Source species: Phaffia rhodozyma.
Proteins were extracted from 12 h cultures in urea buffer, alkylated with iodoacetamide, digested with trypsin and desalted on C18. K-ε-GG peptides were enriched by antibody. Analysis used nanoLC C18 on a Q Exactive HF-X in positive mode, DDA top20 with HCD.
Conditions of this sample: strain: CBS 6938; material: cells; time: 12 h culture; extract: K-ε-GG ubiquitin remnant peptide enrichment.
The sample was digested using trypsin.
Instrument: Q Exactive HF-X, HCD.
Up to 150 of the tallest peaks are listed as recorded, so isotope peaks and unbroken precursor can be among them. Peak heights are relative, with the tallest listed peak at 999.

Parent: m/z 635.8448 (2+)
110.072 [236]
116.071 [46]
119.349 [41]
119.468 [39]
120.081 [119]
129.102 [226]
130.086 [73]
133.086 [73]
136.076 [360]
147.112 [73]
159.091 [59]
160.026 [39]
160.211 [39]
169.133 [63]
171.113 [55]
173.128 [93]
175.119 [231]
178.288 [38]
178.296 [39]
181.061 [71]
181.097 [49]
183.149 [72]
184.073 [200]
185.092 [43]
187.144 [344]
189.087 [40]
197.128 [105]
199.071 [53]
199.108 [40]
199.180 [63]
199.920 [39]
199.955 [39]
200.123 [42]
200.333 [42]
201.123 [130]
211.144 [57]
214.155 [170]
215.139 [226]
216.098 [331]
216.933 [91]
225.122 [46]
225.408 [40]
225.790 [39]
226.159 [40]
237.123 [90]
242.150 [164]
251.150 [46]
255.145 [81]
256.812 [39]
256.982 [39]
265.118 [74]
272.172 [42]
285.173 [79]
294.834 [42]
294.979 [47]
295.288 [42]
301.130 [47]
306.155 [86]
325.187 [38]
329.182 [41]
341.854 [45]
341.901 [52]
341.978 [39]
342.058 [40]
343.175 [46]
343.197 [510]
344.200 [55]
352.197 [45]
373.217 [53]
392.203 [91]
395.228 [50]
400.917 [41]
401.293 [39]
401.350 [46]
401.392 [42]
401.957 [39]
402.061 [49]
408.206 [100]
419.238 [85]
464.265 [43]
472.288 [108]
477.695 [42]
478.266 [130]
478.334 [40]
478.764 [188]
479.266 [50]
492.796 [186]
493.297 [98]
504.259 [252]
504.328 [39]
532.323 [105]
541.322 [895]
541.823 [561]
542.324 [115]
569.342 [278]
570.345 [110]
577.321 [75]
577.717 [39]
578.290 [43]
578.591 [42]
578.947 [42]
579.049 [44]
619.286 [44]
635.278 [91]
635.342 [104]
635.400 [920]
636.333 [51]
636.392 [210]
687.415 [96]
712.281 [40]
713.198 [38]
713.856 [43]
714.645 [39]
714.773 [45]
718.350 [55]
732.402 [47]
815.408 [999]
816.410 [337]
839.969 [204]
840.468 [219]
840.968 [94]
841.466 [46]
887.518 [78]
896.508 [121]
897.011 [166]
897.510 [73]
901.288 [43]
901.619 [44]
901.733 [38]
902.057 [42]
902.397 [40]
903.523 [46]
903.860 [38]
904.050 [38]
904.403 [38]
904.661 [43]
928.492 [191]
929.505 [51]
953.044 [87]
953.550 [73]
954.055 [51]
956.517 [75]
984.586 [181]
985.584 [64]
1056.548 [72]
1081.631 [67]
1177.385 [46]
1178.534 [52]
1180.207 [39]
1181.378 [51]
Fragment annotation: y1 +R = 175.119 | y3 +PT = 373.217 | y4 +M = 504.259 | y5 +D = 619.286 | y6 +V = 718.350 | y7 +P = 815.408 | y7(2+) = 408.206 | y8 +I = 928.492 | y9 +Q = 1056.548 | b2 +TL = 215.139 | b3 +Q = 343.197 | b2-H2O = 197.128 | b3-H2O = 325.187 | a2 = 187.144 | b3+i = 344.200 | y7+i = 816.410
Rank 1: TLQIPVDMPTR
Estimated confidence: 0.98
Modifications: none
Precursor mass error: -0.0 ppm
Intensity explained: 23%
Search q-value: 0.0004
From protein: Putative transmembrane protein (A0A0F7SY83)
Protein positions: 1099-1109
Species: Phaffia rhodozyma